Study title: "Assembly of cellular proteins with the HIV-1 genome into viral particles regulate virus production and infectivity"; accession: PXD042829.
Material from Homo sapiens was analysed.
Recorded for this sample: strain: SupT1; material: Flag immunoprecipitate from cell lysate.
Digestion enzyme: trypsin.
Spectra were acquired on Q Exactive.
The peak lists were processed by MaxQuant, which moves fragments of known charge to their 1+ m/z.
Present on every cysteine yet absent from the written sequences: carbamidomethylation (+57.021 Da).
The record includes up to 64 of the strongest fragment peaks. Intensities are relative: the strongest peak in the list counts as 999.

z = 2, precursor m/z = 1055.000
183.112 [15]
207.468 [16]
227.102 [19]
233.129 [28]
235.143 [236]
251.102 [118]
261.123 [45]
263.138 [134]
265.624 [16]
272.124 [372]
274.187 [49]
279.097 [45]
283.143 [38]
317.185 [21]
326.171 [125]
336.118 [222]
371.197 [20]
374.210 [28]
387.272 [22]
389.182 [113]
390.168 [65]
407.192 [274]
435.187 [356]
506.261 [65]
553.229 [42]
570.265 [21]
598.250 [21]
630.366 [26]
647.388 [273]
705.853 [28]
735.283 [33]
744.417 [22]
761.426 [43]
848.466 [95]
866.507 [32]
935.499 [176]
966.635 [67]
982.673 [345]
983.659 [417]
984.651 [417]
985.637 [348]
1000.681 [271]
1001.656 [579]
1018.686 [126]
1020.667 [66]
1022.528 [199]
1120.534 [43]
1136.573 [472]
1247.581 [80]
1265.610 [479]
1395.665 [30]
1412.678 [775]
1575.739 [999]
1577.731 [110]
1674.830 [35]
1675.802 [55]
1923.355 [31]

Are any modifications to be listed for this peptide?
None to report.

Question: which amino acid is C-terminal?
Arginine [R].

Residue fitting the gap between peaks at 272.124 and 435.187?
With a residue mass of 163.063, tyrosine (Y) matches the gap of 163.063.

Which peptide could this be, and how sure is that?
VGDYVYFENSSSNPYLVR
Assignment confidence: high, 99%

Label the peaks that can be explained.
m/z 233.129: int(PY-CO)
m/z 235.143: int(YV-CO)
m/z 251.102: int(DY-CO)
m/z 261.123: int(PY)
m/z 263.138: int(YV)
m/z 272.124: b3
m/z 274.187: y2
m/z 279.097: int(DY)
m/z 336.118: int(GDY)
m/z 374.210: int(PYL)
m/z 387.272: y3
m/z 407.192: a4
m/z 435.187: b4
m/z 630.366: y5-NH3
m/z 647.388: y5
m/z 761.426: y6
m/z 848.466: y7
m/z 935.499: y8
m/z 1022.528: y9
m/z 1136.573: y10
m/z 1265.610: y11
m/z 1395.665: y12-NH3
m/z 1412.678: y12
m/z 1575.739: y13
m/z 1674.830: y14